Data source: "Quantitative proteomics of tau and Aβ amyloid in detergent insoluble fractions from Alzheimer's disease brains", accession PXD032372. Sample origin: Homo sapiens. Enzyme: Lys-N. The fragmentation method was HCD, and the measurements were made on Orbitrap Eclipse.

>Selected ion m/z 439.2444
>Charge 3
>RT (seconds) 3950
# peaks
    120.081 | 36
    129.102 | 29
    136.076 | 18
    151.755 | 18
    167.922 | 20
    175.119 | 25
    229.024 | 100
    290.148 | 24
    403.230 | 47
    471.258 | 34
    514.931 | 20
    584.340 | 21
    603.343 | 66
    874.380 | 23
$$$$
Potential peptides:
1) KVAGDIESLLDR (confidence 0.99)
Intensity explained: 45%
Backbone bonds with an ion: 6 of 11
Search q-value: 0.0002
Taxon: Homo sapiens
Order not shown by the fragments: K1-D5, S8-L9
Ion assignments: 175.119 is y1, 290.148 is y2, 403.230 is y3, 471.258 is b5, 584.340 is b6, 603.343 is y5